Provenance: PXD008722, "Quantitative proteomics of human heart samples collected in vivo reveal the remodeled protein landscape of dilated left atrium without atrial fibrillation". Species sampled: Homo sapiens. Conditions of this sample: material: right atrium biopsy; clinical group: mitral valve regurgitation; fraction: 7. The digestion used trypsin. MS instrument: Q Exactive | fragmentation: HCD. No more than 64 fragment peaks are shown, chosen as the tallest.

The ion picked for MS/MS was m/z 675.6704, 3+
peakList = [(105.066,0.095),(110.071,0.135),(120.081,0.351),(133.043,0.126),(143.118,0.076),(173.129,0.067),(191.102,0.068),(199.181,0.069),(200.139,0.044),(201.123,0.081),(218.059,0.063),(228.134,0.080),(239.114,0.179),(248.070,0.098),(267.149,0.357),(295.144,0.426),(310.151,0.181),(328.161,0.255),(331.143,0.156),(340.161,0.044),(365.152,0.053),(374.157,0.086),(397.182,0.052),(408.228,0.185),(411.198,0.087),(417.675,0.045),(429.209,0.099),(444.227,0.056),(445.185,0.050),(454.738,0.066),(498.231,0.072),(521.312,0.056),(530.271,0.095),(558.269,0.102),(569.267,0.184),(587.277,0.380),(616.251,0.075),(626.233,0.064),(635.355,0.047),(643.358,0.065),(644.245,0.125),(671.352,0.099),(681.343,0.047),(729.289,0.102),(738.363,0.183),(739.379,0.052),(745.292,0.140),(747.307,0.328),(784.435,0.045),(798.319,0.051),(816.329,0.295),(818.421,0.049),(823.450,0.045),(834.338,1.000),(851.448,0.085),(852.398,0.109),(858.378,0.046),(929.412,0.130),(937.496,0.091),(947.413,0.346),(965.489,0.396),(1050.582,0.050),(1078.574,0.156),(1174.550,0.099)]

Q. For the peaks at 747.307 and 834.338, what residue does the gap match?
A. Spacing 87.031 -> serine (S), residue mass 87.032.

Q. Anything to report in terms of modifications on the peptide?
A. Yes. Reportable: carbamidomethylation on C5 and carbamidomethylation on C13.

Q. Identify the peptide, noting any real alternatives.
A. FFILC[Carbamidomethyl]GLGGIISC[Carbamidomethyl]GTTHTA
Assignment confidence: 99%

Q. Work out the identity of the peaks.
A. 110.071 -> imm. H | 120.081 -> imm. F | 133.043 -> imm. C(cam) | 173.129 -> internal-IS-CO | 191.102 -> y2 | 201.123 -> internal-IS | 218.059 -> internal-C[Carbamidomethyl]G | 228.134 -> internal-GLG | 239.114 -> internal-TH | 248.070 -> internal-SC[Carbamidomethyl] | 267.149 -> a2 | 295.144 -> b2 | 310.151 -> y3-H2O | 328.161 -> y3 | 331.143 -> internal-LC[Carbamidomethyl]G | 340.161 -> internal-TTH | 365.152 -> y7-H2O^2 | 374.157 -> y7^2 | 397.182 -> internal-GTTH | 408.228 -> b3 | 411.198 -> y4-H2O | 417.675 -> y8^2 | 429.209 -> y4 | 444.227 -> internal-ILC[Carbamidomethyl]G | 521.312 -> b4 | 569.267 -> y6-H2O | 587.277 -> y6 | 681.343 -> b5 | 738.363 -> b6 | 747.307 -> y7 | 816.329 -> y8-H2O | 823.450 -> a7 | 834.338 -> y8 | 851.448 -> b7 | 929.412 -> y9-H2O | 937.496 -> a9 | 965.489 -> b9 | 1050.582 -> a10 | 1078.574 -> b10 | 1174.550 -> y12